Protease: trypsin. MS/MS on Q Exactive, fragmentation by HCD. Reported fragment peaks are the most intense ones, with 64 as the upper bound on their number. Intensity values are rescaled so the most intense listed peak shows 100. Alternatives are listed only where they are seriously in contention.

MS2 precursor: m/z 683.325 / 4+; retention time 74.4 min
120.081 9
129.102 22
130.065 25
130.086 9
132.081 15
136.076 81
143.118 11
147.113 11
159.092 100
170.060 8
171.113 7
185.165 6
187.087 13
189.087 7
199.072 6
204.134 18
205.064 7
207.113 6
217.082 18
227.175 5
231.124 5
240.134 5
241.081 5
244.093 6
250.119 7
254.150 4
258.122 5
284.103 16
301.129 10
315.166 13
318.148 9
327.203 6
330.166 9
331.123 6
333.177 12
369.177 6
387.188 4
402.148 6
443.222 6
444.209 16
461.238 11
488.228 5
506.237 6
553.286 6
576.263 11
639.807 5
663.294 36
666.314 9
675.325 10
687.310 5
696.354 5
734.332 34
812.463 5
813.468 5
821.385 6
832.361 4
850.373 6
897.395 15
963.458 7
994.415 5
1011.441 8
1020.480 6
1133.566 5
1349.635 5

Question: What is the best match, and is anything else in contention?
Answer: EEKHYYIGISEIAWNYASDQEGK
Posterior probability: 0.99
Next best: nothing close

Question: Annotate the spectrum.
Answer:
- 147.113: y1
- 204.134: y2
- 333.177: y3
- 461.238: y4
- 231.124: y4^2+
- 576.263: y5
- 663.294: y6
- 734.332: y7
- 897.395: y8
- 1011.441: y9
- 387.188: b3
- 687.310: b5
- 850.373: b6
- 963.458: b7
- 1020.480: b8
- 1133.566: b9
- 1349.635: b11
- 675.325: b11^2+
- 666.314: b16^3+
- 129.102: y1-H2O
- 130.086: y1-NH3
- 315.166: y3-H2O
- 443.222: y4-H2O
- 444.209: y4-NH3
- 994.415: y9-NH3
- 241.081: b2-H2O
- 369.177: b3-H2O
- 506.237: b4-H2O
- 832.361: b6-H2O
- 143.118: int. IG-CO
- 171.113: int. IG
- 189.087: int. SE-CO
- 199.072: int. SE-H2O
- 217.082: int. SE
- 244.093: int. DQ
- 258.122: int. AW
- 301.129: int. HY
- 330.166: int. ISE
- 331.123: int. SDQ
- 136.076: imm(Y)
- 159.092: imm(W)

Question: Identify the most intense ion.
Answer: Peak at m/z 159.092, assigned imm(W): the immonium ion of tryptophan.